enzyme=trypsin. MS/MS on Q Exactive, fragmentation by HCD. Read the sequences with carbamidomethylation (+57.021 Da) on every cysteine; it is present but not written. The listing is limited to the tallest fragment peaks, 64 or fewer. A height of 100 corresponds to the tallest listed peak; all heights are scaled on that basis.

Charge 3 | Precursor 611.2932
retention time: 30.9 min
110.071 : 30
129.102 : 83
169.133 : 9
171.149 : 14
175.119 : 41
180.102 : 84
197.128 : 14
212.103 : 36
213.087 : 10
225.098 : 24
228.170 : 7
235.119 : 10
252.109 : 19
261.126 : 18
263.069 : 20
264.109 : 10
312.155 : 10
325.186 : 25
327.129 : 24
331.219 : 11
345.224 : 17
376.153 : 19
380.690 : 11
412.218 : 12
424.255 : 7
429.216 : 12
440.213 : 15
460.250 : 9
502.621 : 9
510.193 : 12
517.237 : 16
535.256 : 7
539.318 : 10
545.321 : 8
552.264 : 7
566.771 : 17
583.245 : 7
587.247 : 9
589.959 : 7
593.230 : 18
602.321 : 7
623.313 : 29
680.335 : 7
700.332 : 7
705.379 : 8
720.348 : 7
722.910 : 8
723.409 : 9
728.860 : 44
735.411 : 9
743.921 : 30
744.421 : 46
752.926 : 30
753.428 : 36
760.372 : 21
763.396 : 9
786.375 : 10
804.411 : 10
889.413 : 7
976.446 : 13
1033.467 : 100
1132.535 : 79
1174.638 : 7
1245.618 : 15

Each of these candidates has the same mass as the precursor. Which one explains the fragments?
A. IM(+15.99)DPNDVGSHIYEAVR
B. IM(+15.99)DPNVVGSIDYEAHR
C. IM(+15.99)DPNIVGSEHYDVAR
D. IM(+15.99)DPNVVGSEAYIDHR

Answer: C, IM(+15.99)DPNIVGSEHYDVAR. Matched b and y ions: 10 for A, 9 for B, 20 for C and 9 for D.

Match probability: 99%
Assignments:
| m/z | ion |
|---|---|
| 175.119 | y1 |
| 345.224 | y3 |
| 460.250 | y4 |
| 623.313 | y5 |
| 760.372 | y6 |
| 380.690 | y6^2+ |
| 889.413 | y7 |
| 976.446 | y8 |
| 1033.467 | y9 |
| 517.237 | y9^2+ |
| 1132.535 | y10 |
| 566.771 | y10^2+ |
| 1245.618 | y11 |
| 680.335 | y12^2+ |
| 728.860 | y13^2+ |
| 786.375 | y14^2+ |
| 261.126 | b2 |
| 376.153 | b3 |
| 587.247 | b5 |
| 700.332 | b6 |
| 720.348 | y13-NH3^2+ |
| 197.128 | b2-CH4SO |
| 312.155 | b3-CH4SO |
| 589.959 | p-CH4SO^3+ |
| 212.103 | int. PN |
| 213.087 | int. DP |
| 263.069 | int. M(+15.99)D |
| 325.186 | int. PNI |
| 327.129 | int. DPN |
| 424.255 | int. PNIV |
| 440.213 | int. DPNI |
| 110.071 | imm(H) |